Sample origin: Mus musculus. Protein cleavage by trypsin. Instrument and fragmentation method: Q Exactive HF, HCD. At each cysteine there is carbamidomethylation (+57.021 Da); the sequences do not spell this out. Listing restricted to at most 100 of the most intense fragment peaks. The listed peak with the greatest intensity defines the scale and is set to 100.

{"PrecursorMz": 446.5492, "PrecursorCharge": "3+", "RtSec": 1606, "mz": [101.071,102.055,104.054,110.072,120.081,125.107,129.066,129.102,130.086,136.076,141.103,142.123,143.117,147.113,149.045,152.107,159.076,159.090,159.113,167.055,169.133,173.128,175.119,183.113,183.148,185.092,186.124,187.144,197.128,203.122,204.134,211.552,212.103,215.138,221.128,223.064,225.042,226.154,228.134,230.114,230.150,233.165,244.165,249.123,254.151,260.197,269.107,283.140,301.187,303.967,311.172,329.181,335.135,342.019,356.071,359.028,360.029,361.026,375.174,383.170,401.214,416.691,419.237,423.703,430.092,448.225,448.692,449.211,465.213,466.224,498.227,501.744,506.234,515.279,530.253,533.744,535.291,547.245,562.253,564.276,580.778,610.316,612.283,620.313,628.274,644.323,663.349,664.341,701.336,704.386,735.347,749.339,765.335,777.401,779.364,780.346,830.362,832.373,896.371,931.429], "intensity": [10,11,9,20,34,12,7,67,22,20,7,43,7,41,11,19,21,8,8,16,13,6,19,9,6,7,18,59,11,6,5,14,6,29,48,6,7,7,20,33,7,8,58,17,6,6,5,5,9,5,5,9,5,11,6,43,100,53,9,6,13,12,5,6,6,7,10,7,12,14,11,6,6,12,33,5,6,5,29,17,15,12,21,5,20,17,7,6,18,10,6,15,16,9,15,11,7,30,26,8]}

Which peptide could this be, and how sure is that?
LTGAVMHYGNM(ox)K, probability 0.85; alternatively LTGAVM(ox)HYGNMK, probability 0.10

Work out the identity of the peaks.
104.054 immonium M; 110.072 immonium H; 129.102 y1-H2O+; 130.086 y1-NH3+; 136.076 immonium Y; 147.113 y1+; 187.144 a2+; 197.128 b2-H2O+; 212.103 internal-TGA-H2O; 215.138 b2+; 228.134 internal-GAV; 230.114 internal-TGA; 230.150 y2-CH4SO+; 244.165 a3+; 254.151 b3-H2O+; 329.181 internal-TGAV; 335.135 internal-YGN; 375.174 y10+++; 383.170 y6++; 401.214 y4-CH4SO+; 416.691 y7-CH4SO++; 448.692 y7++; 465.213 y4+; 466.224 y8-CH4SO++; 498.227 y8++; 501.744 y9-CH4SO++; 530.253 y10-CH4SO++; 533.744 y9++; 562.253 y10++; 564.276 y5-CH4SO+; 628.274 y5+; 701.336 y6-CH4SO+; 765.335 y6+; 832.373 y7-CH4SO+; 896.371 y7+